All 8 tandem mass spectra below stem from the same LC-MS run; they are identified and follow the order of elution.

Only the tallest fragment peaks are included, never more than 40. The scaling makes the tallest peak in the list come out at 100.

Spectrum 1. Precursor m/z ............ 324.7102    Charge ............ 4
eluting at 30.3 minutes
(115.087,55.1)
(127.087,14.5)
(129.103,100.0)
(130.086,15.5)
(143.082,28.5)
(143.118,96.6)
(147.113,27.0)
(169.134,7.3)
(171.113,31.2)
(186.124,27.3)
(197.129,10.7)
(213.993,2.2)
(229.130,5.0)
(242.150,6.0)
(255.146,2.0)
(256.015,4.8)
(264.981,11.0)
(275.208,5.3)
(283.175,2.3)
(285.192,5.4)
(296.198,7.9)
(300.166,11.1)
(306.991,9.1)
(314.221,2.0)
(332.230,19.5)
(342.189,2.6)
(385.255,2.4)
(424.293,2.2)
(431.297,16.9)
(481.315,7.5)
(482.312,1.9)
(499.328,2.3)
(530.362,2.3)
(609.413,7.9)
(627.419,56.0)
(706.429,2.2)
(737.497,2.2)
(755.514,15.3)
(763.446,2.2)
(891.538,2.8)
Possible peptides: {"[Carbamyl]-AAVAGKKPVVGKK": "95%"}
Calculated mass: 1294.8085 Da
Explained intensity: 46%
Peak assignments: 147.11 = y1 +K, 275.21 = y2 +K, 332.23 = y3 +G, 431.30 = y4 +V, 530.36 = y5 +V, 627.42 = y6 +P, 755.51 = y7 +K, 296.20 = y12^4+, 129.10 = y1-18, 130.09 = y1-17, 314.22 = y3-18, 242.15 = int AVA, 285.19 = int VGK, 385.26 = int AGKK, 424.29 = int KPVV, 481.32 = int PVVGK

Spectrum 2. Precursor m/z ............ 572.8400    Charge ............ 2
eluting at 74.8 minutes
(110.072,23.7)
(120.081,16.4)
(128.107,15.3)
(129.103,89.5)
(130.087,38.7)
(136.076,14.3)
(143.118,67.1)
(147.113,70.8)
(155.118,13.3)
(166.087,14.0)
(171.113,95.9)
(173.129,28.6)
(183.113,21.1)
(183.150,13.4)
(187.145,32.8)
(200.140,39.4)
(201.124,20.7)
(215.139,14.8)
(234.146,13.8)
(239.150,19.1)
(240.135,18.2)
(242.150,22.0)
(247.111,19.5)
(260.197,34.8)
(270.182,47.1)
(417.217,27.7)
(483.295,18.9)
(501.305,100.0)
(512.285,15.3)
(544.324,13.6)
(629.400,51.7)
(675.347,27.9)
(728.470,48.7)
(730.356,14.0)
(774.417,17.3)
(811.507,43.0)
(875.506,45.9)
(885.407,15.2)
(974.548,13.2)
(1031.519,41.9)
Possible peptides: {"GLVM[Oxidation]VKPGSIK": "99%"}
Calculated mass: 1143.6686 Da
Explained intensity: 69%
Peak assignments: 147.11 = y1 +K, 260.20 = y2 +I, 501.31 = y5 +PGS, 629.40 = y6 +K, 728.47 = y7 +V, 875.51 = y8 +M[Oxidation], 171.11 = b2 +GL, 270.18 = b3 +V, 417.22 = b4 +M[Oxidation], 129.10 = y1-18, 130.09 = y1-17, 483.30 = y5-18, 242.15 = y5-18^2+, 811.51 = y8-64, 143.12 = a2, 173.13 = int SI-28, 183.11 = int SI-18, 201.12 = int SI, 247.11 = int VM[Oxidation]

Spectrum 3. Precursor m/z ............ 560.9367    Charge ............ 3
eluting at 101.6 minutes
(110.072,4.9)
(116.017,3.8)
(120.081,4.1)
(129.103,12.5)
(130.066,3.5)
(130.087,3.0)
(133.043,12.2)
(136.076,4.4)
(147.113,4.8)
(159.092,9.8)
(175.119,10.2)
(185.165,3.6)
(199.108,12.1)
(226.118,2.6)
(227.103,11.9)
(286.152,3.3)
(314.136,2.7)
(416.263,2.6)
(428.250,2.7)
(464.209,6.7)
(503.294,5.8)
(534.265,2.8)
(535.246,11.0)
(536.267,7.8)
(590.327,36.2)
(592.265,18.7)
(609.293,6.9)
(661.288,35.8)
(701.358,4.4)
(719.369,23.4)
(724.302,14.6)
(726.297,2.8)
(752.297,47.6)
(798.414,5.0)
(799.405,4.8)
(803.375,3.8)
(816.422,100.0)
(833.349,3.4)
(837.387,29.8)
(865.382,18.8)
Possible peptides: {"RC[Carbamidomethyl]FAGC[Carbamidomethyl]LPESSLQR": "99%"}
Calculated mass: 1679.7872 Da
Explained intensity: 77%
Peak assignments: 175.12 = y1 +R, 416.26 = y3 +LQ, 503.29 = y4 +S, 590.33 = y5 +S, 719.37 = y6 +E, 816.42 = y7 +P, 464.21 = b3 +RC[Carbamidomethyl]F, 535.25 = b4 +A, 592.27 = b5 +G, 752.30 = b6 +C[Carbamidomethyl], 865.38 = b7 +L, 286.15 = y2-17, 701.36 = y6-18, 798.41 = y7-18, 536.27 = y9-18^2+, 724.30 = a6, 837.39 = a7, 199.11 = int PE-28, 227.10 = int PE, 314.14 = int PES, 120.08 = F immonium, 133.04 = C(cam) immonium

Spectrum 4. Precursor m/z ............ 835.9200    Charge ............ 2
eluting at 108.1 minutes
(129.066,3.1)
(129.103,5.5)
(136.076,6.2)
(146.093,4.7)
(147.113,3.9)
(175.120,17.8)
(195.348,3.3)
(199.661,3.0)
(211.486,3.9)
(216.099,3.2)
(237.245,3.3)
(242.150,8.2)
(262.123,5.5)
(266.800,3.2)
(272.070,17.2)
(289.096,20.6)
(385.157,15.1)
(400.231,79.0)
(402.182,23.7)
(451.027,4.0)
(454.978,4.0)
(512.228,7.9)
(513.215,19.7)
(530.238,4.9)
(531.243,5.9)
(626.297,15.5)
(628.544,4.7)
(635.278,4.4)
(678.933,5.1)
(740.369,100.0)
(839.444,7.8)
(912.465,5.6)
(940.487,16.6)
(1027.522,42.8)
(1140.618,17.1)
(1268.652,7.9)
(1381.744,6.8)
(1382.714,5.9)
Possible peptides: {"QC[Carbamidomethyl]LQLSTVPGADPQR with an M+1 precursor": "90%"}
Calculated mass: 1668.8254 Da
Explained intensity: 86%
Peak assignments: 175.12 = y1 +R, 400.23 = y3 +PQ, 740.37 = y7, 839.44 = y8 +V, 940.49 = y9 +T, 1140.62 = y11 +LS, 1268.65 = y12 +Q, 1381.74 = y13 +L, 289.10 = b2 +QC[Carbamidomethyl], 402.18 = b3 +L, 530.24 = b4 +Q, 1027.52 = b9, 272.07 = b2-17, 385.16 = b3-17, 512.23 = b4-18, 513.22 = b4-17, 626.30 = b5-17, 912.47 = b8-18, 129.07 = int GA, 242.15 = int LQ, 531.24 = b4 isotope

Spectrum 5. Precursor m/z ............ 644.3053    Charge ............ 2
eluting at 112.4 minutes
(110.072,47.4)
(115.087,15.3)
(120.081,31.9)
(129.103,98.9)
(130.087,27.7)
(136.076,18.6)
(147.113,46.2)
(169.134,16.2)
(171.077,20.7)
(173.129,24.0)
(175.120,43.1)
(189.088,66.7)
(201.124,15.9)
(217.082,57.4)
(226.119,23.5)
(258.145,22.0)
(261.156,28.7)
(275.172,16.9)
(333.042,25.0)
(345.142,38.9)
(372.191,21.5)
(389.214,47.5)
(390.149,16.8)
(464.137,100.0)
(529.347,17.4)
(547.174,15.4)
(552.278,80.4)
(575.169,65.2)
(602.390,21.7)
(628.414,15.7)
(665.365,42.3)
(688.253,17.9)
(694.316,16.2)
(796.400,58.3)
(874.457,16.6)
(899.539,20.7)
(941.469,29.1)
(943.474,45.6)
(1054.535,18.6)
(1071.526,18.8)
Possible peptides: {"SEQFMIYNQK": "99%"}
Calculated mass: 1286.5965 Da
Explained intensity: 54%
Peak assignments: 147.11 = y1 +K, 275.17 = y2 +Q, 389.21 = y3 +N, 552.28 = y4 +Y, 665.37 = y5 +I, 796.40 = y6 +M, 943.47 = y7 +F, 1071.53 = y8 +Q, 217.08 = b2 +SE, 345.14 = b3 +Q, 129.10 = y1-18, 130.09 = y1-17, 258.15 = y2-17, 372.19 = y3-17, 189.09 = a2, 120.08 = F immonium, 136.08 = Y immonium

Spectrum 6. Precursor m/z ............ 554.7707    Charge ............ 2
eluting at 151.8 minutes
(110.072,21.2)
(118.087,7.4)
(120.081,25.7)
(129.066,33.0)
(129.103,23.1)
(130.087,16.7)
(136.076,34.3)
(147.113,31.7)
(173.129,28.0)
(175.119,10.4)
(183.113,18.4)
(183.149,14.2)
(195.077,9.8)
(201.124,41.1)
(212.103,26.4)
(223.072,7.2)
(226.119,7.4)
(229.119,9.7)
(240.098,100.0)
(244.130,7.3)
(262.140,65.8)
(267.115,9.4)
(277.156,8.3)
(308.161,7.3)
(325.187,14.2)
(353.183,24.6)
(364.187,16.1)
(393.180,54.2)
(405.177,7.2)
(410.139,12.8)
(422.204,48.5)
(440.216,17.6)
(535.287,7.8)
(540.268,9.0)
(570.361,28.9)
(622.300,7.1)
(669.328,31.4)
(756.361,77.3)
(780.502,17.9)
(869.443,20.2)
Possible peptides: {"[Gln->pyro-Glu]-QQLSLYMDK": "99%"}
Calculated mass: 1107.5270 Da
Explained intensity: 76%
Peak assignments: 147.11 = y1 +K, 262.14 = y2 +D, 393.18 = y3 +M, 669.33 = y5 +LY, 756.36 = y6 +S, 869.44 = y7 +L, 240.10 = b2 +[Gln->pyro-Glu]-QQ, 353.18 = b3 +L, 440.22 = b4 +S, 129.10 = y1-18, 130.09 = y1-17, 244.13 = y2-18, 223.07 = b2-17, 422.20 = b4-18, 535.29 = b5-18, 212.10 = a2, 325.19 = a3, 173.13 = int LS-28, 183.11 = int LS-18, 201.12 = int LS, 277.16 = int LY, 364.19 = int SLY, 410.14 = int YMD, 136.08 = Y immonium

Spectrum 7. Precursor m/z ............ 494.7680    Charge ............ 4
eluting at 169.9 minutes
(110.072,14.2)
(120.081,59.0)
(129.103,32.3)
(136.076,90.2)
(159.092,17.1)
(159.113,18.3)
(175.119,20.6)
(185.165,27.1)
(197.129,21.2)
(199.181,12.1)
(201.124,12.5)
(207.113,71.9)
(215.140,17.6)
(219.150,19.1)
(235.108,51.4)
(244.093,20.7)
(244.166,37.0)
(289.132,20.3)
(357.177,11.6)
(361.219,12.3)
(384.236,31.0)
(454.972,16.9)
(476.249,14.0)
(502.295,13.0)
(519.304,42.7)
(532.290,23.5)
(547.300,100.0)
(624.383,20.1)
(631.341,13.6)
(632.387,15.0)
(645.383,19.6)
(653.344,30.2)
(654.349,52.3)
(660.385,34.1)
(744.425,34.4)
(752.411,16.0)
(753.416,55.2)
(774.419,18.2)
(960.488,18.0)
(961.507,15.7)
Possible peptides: {"IRNYILDQWEIC[Carbamidomethyl]KPK": "99%"}
Calculated mass: 1975.0350 Da
Explained intensity: 40%
Peak assignments: 244.17 = y2 +PK, 532.29 = y4 +C[Carbamidomethyl]K, 645.38 = y5 +I, 774.42 = y6 +E, 384.24 = b3 +IRN, 547.30 = b4 +Y, 660.39 = b5 +I, 129.10 = y1-18, 519.30 = a4, 632.39 = a5, 357.18 = int LDQ, 136.08 = Y immonium, 159.09 = W immonium

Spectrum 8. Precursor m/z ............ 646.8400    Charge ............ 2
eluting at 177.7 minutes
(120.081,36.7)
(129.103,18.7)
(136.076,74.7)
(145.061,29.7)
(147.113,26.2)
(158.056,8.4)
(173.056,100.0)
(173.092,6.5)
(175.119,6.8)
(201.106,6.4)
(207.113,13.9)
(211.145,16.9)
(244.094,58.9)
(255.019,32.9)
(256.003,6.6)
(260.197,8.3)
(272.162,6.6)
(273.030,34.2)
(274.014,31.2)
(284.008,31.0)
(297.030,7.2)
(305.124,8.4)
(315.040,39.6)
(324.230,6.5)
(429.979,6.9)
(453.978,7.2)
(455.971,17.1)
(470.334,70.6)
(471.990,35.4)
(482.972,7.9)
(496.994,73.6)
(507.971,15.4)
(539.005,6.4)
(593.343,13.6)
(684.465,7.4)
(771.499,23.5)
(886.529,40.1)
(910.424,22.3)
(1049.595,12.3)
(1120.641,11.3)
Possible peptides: {"[Carbamyl]-EAYDSTLPLIK": "99%"}
Calculated mass: 1291.6660 Da
Explained intensity: 50%
Peak assignments: 147.11 = y1 +K, 260.20 = y2 +I, 470.33 = y4 +PL, 684.47 = y6 +TL, 771.50 = y7 +S, 886.53 = y8 +D, 1049.60 = y9 +Y, 173.06 = b1 +[Carbamyl]-E, 244.09 = b2 +A, 129.10 = y1-18, 145.06 = a1, 211.15 = int LP, 324.23 = int LPL, 136.08 = Y immonium

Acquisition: The sample analysed here came from Homo sapiens. Recorded for this sample: strain: HEK293T; material: cells; method: Q Exactive, data-dependent MS/MS. Proteins were digested with trypsin. MS/MS fragmentation: HCD.